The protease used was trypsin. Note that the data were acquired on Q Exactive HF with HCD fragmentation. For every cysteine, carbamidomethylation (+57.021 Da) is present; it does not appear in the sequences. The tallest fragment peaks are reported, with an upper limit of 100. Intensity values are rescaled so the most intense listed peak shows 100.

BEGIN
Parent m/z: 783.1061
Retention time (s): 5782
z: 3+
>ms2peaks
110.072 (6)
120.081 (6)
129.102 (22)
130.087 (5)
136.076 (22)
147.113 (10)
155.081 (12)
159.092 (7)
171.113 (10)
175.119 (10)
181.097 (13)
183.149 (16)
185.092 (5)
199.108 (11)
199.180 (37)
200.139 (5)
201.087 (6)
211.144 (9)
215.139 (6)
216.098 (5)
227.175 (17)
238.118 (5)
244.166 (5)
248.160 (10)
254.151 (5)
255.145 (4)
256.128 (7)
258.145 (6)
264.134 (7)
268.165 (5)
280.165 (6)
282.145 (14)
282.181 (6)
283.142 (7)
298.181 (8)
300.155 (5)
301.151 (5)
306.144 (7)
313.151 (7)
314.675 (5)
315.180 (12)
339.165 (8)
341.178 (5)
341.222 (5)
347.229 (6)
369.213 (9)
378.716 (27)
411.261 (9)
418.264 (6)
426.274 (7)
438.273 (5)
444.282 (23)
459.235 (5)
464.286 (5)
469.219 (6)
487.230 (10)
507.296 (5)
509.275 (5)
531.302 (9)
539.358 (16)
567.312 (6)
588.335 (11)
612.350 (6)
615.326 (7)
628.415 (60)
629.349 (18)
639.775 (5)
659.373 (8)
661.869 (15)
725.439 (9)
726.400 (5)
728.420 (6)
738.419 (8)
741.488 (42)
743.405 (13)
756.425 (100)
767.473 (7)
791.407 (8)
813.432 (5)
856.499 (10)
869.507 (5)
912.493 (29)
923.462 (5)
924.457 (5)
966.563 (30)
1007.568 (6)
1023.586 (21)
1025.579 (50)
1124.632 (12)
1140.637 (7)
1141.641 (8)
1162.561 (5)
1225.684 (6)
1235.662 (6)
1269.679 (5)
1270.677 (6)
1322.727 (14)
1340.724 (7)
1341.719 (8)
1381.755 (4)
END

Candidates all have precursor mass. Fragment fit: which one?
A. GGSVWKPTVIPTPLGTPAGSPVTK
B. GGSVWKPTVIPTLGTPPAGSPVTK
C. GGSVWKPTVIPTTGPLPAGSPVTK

Candidate C. Matched b and y ions by option: 19 for A, 19 for B and 22 for C.

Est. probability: 0.99
Matched peaks: y1 = 147.113, y2 = 248.160, y3 = 347.229, y4 = 444.282, y6 = 588.335, y7 = 659.373, y8 = 756.425, y8++ = 378.716, y9 = 869.507, y10 = 966.563, y11 = 1023.586, y12 = 1124.632, y13 = 1225.684, y14 = 1322.727, y14++ = 661.869, b4 = 301.151, b5 = 487.230, b6 = 615.326, b8 = 813.432, b9 = 912.493, b10 = 1025.579, b14 = 1381.755, y1-H2O = 129.102, y1-NH3 = 130.087, y4-H2O = 426.274, y8-H2O = 738.419, b4-H2O = 283.142, b5-H2O = 469.219, b10-H2O = 1007.568, a5 = 459.235, int. GP = 155.081, int. PT-CO = 171.113, int. PT-H2O = 181.097, int. IP-CO = 183.149, int. SP = 185.092, int. PT = 199.108, int. IP = 211.144, int. AGS = 216.098, int. TGP-H2O = 238.118, int. TGP = 256.128, int. GPL = 268.165, int. PTT-H2O = 282.145, int. LPA = 282.181, int. PTT = 300.155, int. PAGS = 313.151, int. WK = 315.180, int. TGPL = 369.213, int. PTVI = 411.261, int. PAGSPV = 509.275, int. PTTGPL = 567.312, imm(W) = 159.092